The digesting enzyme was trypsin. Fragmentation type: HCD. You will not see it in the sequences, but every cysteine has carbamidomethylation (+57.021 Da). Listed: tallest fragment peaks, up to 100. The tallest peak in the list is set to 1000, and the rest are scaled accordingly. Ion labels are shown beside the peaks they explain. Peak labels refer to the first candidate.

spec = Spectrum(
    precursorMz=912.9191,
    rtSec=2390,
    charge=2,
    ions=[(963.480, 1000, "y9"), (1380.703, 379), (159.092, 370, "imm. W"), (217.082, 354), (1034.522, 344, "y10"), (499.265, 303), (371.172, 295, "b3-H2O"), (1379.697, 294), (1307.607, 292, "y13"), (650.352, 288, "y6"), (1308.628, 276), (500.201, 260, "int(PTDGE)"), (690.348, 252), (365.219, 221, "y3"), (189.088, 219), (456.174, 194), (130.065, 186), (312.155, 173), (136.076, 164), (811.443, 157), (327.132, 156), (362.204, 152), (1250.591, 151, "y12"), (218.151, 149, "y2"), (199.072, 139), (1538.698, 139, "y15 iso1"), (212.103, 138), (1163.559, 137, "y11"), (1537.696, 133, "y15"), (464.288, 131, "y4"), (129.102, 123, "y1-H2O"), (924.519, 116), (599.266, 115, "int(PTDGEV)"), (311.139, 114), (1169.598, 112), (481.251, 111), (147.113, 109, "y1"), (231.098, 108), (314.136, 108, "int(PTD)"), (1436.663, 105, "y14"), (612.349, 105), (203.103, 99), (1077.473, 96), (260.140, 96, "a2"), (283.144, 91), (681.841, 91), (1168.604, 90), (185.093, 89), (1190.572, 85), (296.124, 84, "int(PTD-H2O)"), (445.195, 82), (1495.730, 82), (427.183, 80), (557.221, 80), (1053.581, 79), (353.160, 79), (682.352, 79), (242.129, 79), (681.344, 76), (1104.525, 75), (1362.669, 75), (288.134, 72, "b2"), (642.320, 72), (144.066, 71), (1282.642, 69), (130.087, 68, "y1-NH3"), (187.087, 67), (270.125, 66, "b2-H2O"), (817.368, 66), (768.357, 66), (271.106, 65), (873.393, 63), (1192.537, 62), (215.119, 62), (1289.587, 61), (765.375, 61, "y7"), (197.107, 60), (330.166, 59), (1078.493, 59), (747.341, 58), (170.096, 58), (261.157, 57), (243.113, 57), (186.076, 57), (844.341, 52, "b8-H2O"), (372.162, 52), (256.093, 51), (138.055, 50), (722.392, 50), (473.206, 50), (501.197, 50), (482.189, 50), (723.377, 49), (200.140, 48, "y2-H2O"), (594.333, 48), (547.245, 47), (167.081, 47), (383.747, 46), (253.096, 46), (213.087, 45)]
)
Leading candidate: WTTEGSEAPTDGEVFAK - 0.99
PTMs: none | Monoisotopic mass: 1823.8214 Da | Precursor error: +1.2 ppm | Backbone bonds with an ion: 13 of 16 | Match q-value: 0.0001 | Observed mass: 1823.824 Da | Order not shown by the fragments: W1-T2, P9-T10, G12-E13